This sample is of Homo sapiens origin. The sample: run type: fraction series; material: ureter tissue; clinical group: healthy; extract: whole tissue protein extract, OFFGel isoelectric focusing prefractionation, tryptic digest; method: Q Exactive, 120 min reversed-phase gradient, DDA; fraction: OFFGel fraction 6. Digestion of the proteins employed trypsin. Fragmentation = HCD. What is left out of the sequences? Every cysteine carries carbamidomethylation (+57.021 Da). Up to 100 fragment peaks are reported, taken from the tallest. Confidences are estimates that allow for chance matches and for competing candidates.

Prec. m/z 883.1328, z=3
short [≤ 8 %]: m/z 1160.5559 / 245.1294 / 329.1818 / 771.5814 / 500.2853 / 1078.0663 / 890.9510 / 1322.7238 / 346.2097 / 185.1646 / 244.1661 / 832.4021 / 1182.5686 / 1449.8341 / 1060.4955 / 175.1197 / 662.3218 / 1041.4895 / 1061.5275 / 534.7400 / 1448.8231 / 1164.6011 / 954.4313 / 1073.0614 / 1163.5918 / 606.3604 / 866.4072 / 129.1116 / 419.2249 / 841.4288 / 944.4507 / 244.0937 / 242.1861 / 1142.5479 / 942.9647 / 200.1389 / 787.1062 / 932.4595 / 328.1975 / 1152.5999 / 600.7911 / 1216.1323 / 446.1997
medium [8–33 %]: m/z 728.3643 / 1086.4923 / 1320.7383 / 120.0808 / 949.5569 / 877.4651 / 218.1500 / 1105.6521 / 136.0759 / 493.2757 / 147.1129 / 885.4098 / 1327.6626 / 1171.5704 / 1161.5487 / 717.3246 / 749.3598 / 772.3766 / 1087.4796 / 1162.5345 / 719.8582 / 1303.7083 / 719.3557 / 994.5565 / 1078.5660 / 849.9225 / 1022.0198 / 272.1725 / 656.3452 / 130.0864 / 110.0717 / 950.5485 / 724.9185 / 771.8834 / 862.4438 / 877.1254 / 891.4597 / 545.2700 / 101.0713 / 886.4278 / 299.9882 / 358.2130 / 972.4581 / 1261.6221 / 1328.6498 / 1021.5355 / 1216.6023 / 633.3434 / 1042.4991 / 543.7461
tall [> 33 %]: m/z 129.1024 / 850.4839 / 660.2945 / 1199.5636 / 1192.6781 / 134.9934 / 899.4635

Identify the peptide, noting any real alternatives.
SSDRVDGPASNLKQSGVVPFIFQAK
Certainty: 99%

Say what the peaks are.
immonium Q: 101.07
immonium F: 120.08
y1-H2O: 129.10
y1-NH3: 130.09
y1: 147.11
y2-H2O: 200.14
y2: 218.15
internal LK: 242.19
internal PF: 245.13
y3-H2O: 328.20
y3-NH3: 329.18
y3: 346.21
internal PFI: 358.21
b4: 446.20
y4: 493.28
b11-H2O(2+): 534.74
b11(2+): 543.75
b5: 545.27
y5: 606.36
internal PFIFQ: 633.34
b6: 660.29
b7: 717.32
b14-H2O(2+): 719.36
b14-NH3(2+): 719.86
y13(2+): 724.92
b14(2+): 728.36
b15(2+): 771.88
b17(2+): 849.92
y7: 850.48
prec-H2O(3+): 877.13
prec-NH3(3+): 877.47
b9: 885.41
b18-NH3(2+): 890.95
b18-NH3(2+) 13C: 891.46
b18(2+): 899.46
y8: 949.56
b10-H2O: 954.43
y19(2+): 994.56
b20(2+): 1021.54
b21(2+): 1078.07
b21(2+) 13C: 1078.57
b11: 1086.49
y10: 1105.65
a12: 1171.57
y11: 1192.68
b12: 1199.56
y12-NH3: 1303.71
y12: 1320.74
b13: 1327.66
y13: 1448.82
y13 13C: 1449.83

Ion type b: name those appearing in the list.
b4, b5, b6, b7, b9, b11, b12, b13, b14, b15, b17, b18, b20 and b21.